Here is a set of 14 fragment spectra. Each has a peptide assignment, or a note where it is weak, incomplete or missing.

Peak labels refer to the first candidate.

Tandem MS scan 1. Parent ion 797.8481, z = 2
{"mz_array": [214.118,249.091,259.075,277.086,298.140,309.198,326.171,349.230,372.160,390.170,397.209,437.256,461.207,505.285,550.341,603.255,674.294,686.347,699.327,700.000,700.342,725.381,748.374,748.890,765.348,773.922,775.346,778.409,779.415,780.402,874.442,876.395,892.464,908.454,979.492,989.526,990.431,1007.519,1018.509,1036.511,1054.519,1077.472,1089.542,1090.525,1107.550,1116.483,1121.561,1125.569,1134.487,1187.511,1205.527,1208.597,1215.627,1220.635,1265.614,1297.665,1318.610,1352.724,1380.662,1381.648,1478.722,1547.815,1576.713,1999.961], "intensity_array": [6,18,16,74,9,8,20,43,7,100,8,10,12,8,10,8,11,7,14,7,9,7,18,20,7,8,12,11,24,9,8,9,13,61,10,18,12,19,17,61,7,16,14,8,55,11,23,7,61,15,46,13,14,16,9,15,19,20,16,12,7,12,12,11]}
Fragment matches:
249.091 a2
259.075 b2-H2O
277.086 b2
326.171 b3-CH4SO
349.230 y3
372.160 b3-H2O
390.170 b3
397.209 b4-CH4SO
461.207 b4
505.285 y5-H3PO4
603.255 y5
674.294 y6
775.346 y7
778.409 y8-H3PO4
876.395 y8
892.464 y9-H3PO4
979.492 y10-H3PO4
990.431 y9
1036.511 y11-H3PO4
1077.472 y10
1107.550 y12-H3PO4
1116.483 y11-H2O
1134.487 y11
1187.511 y12-H2O
1205.527 y12
1220.635 y13-H3PO4
1318.610 y13
Hits:
1) M(ox)ELAGSNTTASS(ph)PAR(+6) (0.85)
2) M(ox)ELAGSNTTAS(ph)SPAR(+6) (0.10)
Localization is not certain.

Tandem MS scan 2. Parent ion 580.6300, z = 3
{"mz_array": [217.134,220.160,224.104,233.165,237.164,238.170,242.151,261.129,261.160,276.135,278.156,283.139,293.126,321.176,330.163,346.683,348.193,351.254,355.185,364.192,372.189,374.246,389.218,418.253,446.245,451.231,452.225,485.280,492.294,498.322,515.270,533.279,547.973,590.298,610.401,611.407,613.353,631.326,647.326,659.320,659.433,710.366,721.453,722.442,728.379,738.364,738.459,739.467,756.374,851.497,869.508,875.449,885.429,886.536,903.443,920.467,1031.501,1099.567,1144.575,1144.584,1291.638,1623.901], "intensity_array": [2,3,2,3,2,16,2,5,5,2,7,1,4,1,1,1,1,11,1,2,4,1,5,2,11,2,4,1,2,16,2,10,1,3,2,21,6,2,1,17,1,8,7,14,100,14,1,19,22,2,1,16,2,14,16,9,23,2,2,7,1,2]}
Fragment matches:
220.160 y2-H2O
233.165 int(LF-CO)
238.170 y2
242.151 int(QL)
261.129 b2-NH3
261.160 int(LF)
276.135 int(FQ)
278.156 b2
330.163 b7-H3PO4²⁺
348.193 int(FLS)
351.254 y3
374.246 int(LFL)
389.218 int(FQL)
418.253 a4
446.245 b4
452.225 b9-H3PO4²⁺
492.294 y8²⁺
498.322 y4
515.270 b5-H2O
533.279 b5
547.973 prec-H3PO4³⁺
590.298 b6
611.407 y5
659.320 b7-H3PO4
721.453 y6-H2O
722.442 y6-NH3
739.467 y6
756.374 b8-H3PO4
869.508 y7-NH3
886.536 y7
903.443 b9-H3PO4
1031.501 b10-H3PO4
1144.584 b11-H3PO4
Hits:
1) DR(+6)PASGS(ph)PFQLFLSK(+4) (0.99)

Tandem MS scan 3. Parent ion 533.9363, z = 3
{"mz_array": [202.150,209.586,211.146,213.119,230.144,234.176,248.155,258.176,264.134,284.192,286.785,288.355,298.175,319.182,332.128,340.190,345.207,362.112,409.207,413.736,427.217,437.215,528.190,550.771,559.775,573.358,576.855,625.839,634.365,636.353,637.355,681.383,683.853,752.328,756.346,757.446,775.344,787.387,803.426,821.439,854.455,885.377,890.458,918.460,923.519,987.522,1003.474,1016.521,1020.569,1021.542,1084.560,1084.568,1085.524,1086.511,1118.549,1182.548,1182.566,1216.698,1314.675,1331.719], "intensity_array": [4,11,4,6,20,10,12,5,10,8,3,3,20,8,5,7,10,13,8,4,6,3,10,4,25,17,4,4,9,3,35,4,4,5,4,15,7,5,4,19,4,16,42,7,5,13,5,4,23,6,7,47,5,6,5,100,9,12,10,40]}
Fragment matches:
211.146 int(PI)
234.176 y2-CH4SO
248.155 int(DK(+4))
298.175 y2
319.182 y5²⁺
340.190 int(PIE)
345.207 int(DK(+4)P)
362.112 int(PPS(ph))
409.207 y3-H2O
427.217 y3
573.358 y5-CH4SO
637.355 y5
681.383 b7-H3PO4
757.446 y7-CH4SO
803.426 y7-H2O
821.439 y7
890.458 y8-H3PO4
987.522 y9-H3PO4
1084.568 y10-H3PO4
1118.549 y10-CH4SO
1182.548 y10
1216.698 y11-H3PO4
1314.675 y11
1331.719 y12-H3PO4
Hits:
1) AVDK(+4)PPS(ph)PSPIEM(ox)K(+4) (0.95)

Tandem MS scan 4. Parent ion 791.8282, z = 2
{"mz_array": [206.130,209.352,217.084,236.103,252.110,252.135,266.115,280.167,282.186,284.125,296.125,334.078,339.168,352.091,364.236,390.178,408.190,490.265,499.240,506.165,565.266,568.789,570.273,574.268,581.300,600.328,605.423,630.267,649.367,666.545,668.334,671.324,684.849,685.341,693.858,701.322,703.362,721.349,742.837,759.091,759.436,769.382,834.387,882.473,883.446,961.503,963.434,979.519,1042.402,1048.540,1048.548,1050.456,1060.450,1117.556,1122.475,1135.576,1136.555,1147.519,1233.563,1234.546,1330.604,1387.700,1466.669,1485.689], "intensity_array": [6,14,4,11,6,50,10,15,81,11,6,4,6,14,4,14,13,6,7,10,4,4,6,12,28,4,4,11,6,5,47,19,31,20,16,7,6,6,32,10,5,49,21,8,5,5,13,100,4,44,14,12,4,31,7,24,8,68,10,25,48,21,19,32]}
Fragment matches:
217.084 int(DT)
252.135 b3-H3PO4
282.186 y2
334.078 int(PSS(ph)-H2O)
339.168 b4-H3PO4
352.091 int(PSS(ph))
490.265 y9²⁺
506.165 b5-H3PO4
581.300 y5
668.334 y6
701.322 y13²⁺
742.837 prec-H3PO4²⁺
769.382 y7
882.473 y8
961.503 y9-H2O
979.519 y9
1048.540 y10-H3PO4
1135.576 y11-H3PO4
1233.563 y11
1330.604 y12
Hits:
1) T(ph)APSS(ph)PLTSPSDTR(+6) (0.99)

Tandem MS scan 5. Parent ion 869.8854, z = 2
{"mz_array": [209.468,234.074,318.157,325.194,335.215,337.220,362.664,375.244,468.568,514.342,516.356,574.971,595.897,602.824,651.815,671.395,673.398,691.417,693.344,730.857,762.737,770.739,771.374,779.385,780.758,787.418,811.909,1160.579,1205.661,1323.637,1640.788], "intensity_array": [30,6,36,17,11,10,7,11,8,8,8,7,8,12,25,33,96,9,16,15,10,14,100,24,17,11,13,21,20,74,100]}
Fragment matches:
318.157 b3-H3PO4
325.194 y3
730.857 y13²⁺
779.385 y14²⁺
787.418 y7
1160.579 y11
1323.637 y12
Hits:
1) T(ph)PHYGSQTPLHDGSR(+6) (0.90)

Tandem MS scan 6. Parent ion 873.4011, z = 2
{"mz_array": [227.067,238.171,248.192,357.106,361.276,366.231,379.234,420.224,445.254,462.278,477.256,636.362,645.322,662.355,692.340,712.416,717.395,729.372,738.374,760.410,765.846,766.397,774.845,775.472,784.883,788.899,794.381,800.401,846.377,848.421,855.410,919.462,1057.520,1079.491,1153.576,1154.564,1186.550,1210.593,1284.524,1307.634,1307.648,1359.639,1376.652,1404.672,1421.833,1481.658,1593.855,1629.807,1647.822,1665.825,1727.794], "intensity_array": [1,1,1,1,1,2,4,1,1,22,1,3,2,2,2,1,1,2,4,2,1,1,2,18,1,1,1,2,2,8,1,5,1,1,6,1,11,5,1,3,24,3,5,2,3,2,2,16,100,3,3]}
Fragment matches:
445.254 y4-NH3
462.278 y4
645.322 y6-NH3
662.355 y6
729.372 b8-H3PO4
738.374 y15-H3PO4²⁺
788.899 y16-H3PO4²⁺
800.401 b9-H3PO4
848.421 y8
919.462 y9
1057.520 b12-H3PO4
1153.576 y11
1186.550 b13-H3PO4
1210.593 y12
1284.524 b13
1307.648 y13
1376.652 y14-H3PO4
Hits:
1) ATVS(ph)PGPHAGEAEPPSR(+6) (0.98)

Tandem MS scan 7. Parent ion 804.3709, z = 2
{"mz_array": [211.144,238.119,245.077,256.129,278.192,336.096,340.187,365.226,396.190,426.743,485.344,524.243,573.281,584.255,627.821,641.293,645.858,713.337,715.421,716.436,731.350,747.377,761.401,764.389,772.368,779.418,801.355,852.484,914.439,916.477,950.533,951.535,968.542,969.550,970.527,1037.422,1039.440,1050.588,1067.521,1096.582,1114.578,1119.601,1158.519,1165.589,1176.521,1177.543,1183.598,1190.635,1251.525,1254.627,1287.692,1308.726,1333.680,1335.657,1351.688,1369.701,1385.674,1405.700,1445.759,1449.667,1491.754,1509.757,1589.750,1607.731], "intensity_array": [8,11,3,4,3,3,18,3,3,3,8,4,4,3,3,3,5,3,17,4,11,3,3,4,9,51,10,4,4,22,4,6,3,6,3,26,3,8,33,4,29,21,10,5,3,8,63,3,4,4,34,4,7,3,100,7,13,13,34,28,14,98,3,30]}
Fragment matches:
238.119 b3-H2O
256.129 b3
278.192 y2
336.096 int(PAS(ph))
365.226 y3
396.190 b5-H3PO4
627.821 y12-H3PO4²⁺
641.293 y11²⁺
715.421 y7-CH4SO
731.350 b8-H3PO4
761.401 y7-H2O
772.368 prec-CH4SO²⁺
779.418 y7
852.484 y8-CH4SO
916.477 y8
1114.578 y10
1183.598 y11-H3PO4
1254.627 y12-H3PO4
1351.688 y13-H3PO4
1385.674 y13-CH4SO
1449.667 y13
1607.731 prec
Hits:
1) SAPAS(ph)PTHPGLM(ox)SPR(+6) (0.98)

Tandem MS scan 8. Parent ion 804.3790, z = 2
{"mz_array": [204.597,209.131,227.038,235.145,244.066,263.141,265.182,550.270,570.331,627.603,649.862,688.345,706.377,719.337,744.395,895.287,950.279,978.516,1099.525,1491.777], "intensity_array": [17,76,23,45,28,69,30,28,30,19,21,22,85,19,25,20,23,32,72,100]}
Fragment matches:
235.145 a2
263.141 b2
265.182 y2
570.331 y5
744.395 y7
978.516 y9
Hits:
1) VYISS(ph)PHSSPAHNK(+4) (0.60)
2) VYIS(ph)SPHSSPAHNK(+4) (0.30)
Localization is not certain.

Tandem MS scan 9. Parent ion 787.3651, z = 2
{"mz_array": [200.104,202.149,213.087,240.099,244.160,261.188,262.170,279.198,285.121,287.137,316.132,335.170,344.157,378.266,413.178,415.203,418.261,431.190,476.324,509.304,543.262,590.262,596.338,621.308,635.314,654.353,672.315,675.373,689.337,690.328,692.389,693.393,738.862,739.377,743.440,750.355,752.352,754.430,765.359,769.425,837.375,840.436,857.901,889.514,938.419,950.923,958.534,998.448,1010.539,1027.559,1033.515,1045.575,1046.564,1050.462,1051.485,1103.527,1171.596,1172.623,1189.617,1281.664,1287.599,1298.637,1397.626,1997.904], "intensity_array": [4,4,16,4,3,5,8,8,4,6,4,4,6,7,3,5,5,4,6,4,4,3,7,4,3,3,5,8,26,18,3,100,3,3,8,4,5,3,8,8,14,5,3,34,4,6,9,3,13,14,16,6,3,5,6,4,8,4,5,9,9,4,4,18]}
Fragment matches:
200.104 int(AQ)
261.188 y2-H2O
262.170 y2-NH3
279.198 y2
287.137 b3
316.132 int(PSM)
344.157 b4
378.266 y3
413.178 b5-H2O
415.203 int(VPSM)
431.190 b5
509.304 y4
543.262 int(PSMVQ)
596.338 y5
693.393 y6
889.514 y8
958.534 y9-H3PO4
1045.575 y10-H3PO4
1189.617 y12-H3PO4
1287.599 y12
Hits:
1) SAQGSSS(ph)PVPSMVQK(+4) (0.95)
2) SAQGSS(ph)SPVPSMVQK(+4) (0.05)
Localization is not certain.

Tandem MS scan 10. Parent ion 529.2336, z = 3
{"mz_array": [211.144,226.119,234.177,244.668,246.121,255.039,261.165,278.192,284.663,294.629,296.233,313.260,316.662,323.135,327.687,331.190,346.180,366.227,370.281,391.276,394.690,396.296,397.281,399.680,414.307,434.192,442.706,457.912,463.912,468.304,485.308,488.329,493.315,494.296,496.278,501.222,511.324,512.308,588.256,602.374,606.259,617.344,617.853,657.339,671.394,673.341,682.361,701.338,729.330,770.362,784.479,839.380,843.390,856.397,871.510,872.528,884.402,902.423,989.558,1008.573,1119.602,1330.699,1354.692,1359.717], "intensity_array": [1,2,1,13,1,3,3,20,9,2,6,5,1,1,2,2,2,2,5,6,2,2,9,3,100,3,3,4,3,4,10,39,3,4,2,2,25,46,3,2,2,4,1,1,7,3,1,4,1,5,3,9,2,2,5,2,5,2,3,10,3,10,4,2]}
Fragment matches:
244.668 y4²⁺
255.039 b2
261.165 y2-NH3
278.192 y2
391.276 y3
488.329 y4
602.374 y5
606.259 b6-H3PO4
617.344 y11-H3PO4²⁺
671.394 y6-H3PO4
784.479 y7-H3PO4
871.510 y8-H3PO4
1008.573 y9-H3PO4
Hits:
1) SS(ph)PQHSLS(ph)NPLPR(+6) (0.80)
2) S(ph)SPQHSLS(ph)NPLPR(+6) (0.20)
Localization is not certain.

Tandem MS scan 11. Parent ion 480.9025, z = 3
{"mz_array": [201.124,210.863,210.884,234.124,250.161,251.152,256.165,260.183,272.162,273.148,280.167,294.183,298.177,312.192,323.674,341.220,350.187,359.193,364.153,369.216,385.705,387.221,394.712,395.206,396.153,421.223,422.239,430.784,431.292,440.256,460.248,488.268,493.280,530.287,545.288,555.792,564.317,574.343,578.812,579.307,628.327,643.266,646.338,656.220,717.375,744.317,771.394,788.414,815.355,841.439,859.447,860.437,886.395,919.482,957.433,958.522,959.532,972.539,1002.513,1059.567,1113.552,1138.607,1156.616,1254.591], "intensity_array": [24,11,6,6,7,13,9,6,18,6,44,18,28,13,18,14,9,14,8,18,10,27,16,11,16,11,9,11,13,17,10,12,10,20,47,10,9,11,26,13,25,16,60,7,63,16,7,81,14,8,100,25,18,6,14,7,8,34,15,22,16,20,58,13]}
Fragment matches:
201.124 int(SI)
250.161 y2-H3PO4
256.165 a3
272.162 int(SIA)
273.148 y5-H3PO4²⁺
280.167 int(PSI-H2O)
298.177 int(PSI)
323.674 y6-H3PO4²⁺
359.193 y7-H3PO4²⁺
364.153 y6-NH3²⁺
369.216 int(PSIA)
387.221 y3-H3PO4
394.712 y8-H3PO4²⁺
440.256 int(PSIAA)
488.268 y4-H3PO4
530.287 y11-H3PO4²⁺
545.288 y5-H3PO4
578.812 y12-H3PO4²⁺
643.266 y5
646.338 y6-H3PO4
717.375 y7-H3PO4
744.317 y6
788.414 y8-H3PO4
815.355 y7
859.447 y9-H3PO4
886.395 y8
957.433 y9
972.539 y10-H3PO4
1059.567 y11-H3PO4
1156.616 y12-H3PO4
1254.591 y12
Hits:
1) SVPSIAAATGTHS(ph)R(+6) (0.95)

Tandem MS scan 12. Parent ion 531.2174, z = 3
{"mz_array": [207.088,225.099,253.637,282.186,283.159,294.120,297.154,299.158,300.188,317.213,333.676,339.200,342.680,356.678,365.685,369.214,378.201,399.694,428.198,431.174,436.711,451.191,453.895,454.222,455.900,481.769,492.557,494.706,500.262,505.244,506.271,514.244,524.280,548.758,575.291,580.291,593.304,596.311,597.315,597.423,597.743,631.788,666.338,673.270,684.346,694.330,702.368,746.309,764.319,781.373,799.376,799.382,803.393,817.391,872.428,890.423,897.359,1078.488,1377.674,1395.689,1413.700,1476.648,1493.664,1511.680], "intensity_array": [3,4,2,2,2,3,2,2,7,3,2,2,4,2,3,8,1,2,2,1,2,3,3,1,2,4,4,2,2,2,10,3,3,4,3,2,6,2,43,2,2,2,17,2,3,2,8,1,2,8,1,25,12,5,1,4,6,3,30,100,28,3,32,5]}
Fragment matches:
253.637 b4-H3PO4²⁺
282.186 y2
283.159 b2-NH3
297.154 b5-H3PO4²⁺
299.158 y5²⁺
300.188 b2
333.676 y6-H3PO4²⁺
365.685 b6-H3PO4²⁺
369.214 y3
451.191 y7²⁺
494.706 y8²⁺
500.262 y4
506.271 b4-H3PO4
514.244 y9-H3PO4²⁺
580.291 y5-NH3
593.304 b5-H3PO4
597.315 y5
597.743 y10-H3PO4²⁺
666.338 y6-H3PO4
673.270 b5-H2O
746.309 y6-H2O
764.319 y6
803.393 y7-H3PO4
890.423 y8-H3PO4
897.359 b7-H3PO4
Hits:
1) R(+6)HS(ph)HSHS(ph)PMSTR(+6) (0.99)

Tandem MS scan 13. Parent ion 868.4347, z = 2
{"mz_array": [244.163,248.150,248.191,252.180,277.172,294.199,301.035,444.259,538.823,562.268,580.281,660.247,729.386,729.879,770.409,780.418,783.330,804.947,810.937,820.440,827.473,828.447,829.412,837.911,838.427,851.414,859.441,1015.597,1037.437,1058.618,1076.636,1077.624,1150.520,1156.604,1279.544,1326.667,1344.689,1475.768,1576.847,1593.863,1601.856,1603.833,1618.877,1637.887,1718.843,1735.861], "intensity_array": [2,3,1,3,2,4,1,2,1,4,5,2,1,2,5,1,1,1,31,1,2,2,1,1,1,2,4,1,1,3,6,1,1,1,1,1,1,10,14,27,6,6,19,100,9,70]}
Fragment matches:
277.172 b2
538.823 y9²⁺
562.268 b5-H3PO4
660.247 b5
729.386 b13-H3PO4²⁺
827.473 y7
859.441 prec-H2O²⁺
1058.618 y9-H2O
1076.636 y9
1475.768 y13-H3PO4
1735.861 prec
Hits:
1) R(+6)NS(ph)TDSR(+6)PVSVTYR(+6) (0.60)
2) R(+6)NST(ph)DSR(+6)PVSVTYR(+6) (0.20)
3) R(+6)NSTDS(ph)R(+6)PVSVTYR(+6) (0.10)
Localization is not certain.

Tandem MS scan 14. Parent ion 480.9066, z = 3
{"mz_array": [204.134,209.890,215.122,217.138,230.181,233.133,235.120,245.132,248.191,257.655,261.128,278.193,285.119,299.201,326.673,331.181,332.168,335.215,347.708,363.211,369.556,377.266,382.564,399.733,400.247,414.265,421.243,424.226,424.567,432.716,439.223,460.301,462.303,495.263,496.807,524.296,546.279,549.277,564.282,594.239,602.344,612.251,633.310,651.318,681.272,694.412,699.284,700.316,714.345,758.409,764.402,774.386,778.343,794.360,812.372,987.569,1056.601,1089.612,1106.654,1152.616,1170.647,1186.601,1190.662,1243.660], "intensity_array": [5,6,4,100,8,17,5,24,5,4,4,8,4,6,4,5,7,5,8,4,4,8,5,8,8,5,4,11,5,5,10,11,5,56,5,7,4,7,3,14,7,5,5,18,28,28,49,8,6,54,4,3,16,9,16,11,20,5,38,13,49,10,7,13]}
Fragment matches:
278.193 y2
331.181 y5²⁺
460.301 y4-CH4SO
524.296 y4
694.412 y6-CH4SO
758.409 y6
1056.601 y9-H3PO4
1170.647 y10-H3PO4
Hits:
1) ATNS(ph)PK(+4)PHM(ox)VPR(+6) (0.95)
2) AT(ph)NSPK(+4)PHM(ox)VPR(+6) (0.05)
Localization is not certain.

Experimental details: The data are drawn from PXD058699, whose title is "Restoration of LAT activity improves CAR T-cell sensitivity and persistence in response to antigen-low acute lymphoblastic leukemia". Material from Homo sapiens was analysed. The protease used was trypsin. The spectra were recorded on Q Exactive HF-X. Processing: isotope clusters collapsed and converted to charge 1; other peaks left as measured.